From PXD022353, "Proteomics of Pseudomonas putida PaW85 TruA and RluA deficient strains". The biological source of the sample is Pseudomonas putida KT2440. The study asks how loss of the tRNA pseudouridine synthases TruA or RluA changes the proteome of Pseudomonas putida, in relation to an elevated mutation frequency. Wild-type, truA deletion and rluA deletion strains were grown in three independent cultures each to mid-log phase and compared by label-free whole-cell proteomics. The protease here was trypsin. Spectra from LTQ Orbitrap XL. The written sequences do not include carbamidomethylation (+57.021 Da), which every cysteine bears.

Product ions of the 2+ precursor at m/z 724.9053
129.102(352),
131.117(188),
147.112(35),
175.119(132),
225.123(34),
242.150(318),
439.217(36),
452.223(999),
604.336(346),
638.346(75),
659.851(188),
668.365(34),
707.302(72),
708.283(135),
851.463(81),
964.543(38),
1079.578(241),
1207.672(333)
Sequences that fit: {"IQKDINVAKYEK": "secure"}
Precursor error: -5.1 ppm
Explained intensity: 58%
Backbone bonds with an ion: 8 of 11
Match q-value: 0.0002
Protein match: Probable efflux pump outer membrane protein TtgC (ttgC, Q88N32)
Location: 365-376
Protein's organism: Pseudomonas putida
Measured neutral mass: 1447.796 Da
Order not fixed by the main ion series: N6-V7, A8-K9, Y10-E11
Peak labels: y(1)-H2O = 129.102, y(1) = 147.112, b(2)-NH3 = 225.123, b(2) = 242.150, y(3) = 439.217, y(10)^2 = 604.336, y(5) = 638.346, y(11)-NH3^2 = 659.851, y(11)^2 = 668.365, y(7) = 851.463, y(8) = 964.543, y(9) = 1079.578, y(10) = 1207.672